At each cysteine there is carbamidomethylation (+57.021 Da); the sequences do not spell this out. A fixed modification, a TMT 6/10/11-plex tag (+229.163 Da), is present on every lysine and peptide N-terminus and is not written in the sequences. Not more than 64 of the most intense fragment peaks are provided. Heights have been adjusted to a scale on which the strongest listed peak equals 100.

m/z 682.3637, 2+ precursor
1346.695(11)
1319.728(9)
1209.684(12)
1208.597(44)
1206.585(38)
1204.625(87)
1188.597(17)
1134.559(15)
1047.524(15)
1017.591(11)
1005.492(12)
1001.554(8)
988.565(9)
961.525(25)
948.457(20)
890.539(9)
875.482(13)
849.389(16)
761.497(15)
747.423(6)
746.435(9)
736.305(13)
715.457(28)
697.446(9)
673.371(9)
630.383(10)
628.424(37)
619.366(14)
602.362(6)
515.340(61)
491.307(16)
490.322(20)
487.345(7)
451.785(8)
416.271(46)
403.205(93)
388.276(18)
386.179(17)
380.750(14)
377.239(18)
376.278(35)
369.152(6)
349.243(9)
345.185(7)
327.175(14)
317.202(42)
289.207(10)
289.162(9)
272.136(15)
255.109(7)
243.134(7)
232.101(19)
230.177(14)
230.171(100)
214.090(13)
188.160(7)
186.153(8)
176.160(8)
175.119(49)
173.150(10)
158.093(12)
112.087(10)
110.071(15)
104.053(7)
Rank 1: SVVLSMDNNR - 99%
Bond coverage: 8 of 9; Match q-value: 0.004; Precursor neutral mass: 1362.713 Da; Order not shown by the fragments: M6-D7
Assigned peaks:
  104.05 immonium M
  112.09 immonium R-NH3
  158.09 y1-NH3
  175.12 y1
  230.17 tag ion
  272.14 y2-NH3
  289.16 y2
  289.21 a1
  317.20 b1
  386.18 y3-NH3
  388.28 a2
  403.21 y3
  416.27 b2
  487.35 a3
  515.34 b3
  628.42 b4
  697.45 b5-H2O
  715.46 b5
  736.31 y6
  849.39 y7
  948.46 y8
  961.53 b7
  1047.52 y9

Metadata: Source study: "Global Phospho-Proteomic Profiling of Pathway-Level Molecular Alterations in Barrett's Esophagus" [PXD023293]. The material is from Homo sapiens. Experimental condition: material: esophageal biopsy; multiplexed: Barrett's esophagus, paired adjacent normal and non-Barrett's control biopsies. Protein digestion was performed with trypsin. Instrument of acquisition: Q Exactive HF-X. Fragments with a clear isotope pattern were recalculated as singly charged ions.